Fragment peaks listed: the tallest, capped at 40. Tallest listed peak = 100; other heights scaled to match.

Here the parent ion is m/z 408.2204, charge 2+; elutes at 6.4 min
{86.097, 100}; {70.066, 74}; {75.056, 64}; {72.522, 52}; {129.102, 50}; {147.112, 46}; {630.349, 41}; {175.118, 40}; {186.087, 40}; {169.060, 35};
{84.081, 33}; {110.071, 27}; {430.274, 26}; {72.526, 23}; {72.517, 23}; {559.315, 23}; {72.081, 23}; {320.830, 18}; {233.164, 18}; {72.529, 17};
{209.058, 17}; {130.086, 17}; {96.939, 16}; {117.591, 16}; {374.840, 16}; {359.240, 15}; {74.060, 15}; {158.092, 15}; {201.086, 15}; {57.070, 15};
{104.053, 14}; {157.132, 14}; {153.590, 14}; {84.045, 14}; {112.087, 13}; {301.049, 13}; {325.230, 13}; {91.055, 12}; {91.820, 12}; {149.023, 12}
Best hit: GQAEAIAR, probability 0.99
Modified residues: none | Mass error: -4.2 ppm | Intensity explained: 34% | Cleavages seen: 5 of 7 | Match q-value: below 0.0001 | Protein: Acetyl-coenzyme A carboxylase carboxyl transferase subunit alpha (accA, A0A0K2GBY5) | Location: 171-178 | Observed mass: 814.426 Da
Matched peaks: imm(E-18) at 84.045; imm(L/I) at 86.097; imm(R-17) at 112.087; a2 at 158.092; b2-17 at 169.060; y1 at 175.118; b2 at 186.087; y3 at 359.240; y4 at 430.274; y5 at 559.315; y6 at 630.349

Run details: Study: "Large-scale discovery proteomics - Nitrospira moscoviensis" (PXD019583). The biological source of the sample is Nitrospira moscoviensis. Conditions of this sample: run type: fraction series; strain: M-1; genome: NZ_CP011801.1; material: cells; medium: NOB mineral salts medium with nitrite; setting: membrane bioreactor, steady state; extract: soluble protein fraction, high pH reversed-phase fractionated; fraction: high pH fraction 8. Proteins were cut into peptides with trypsin. Which instrument? Q Exactive.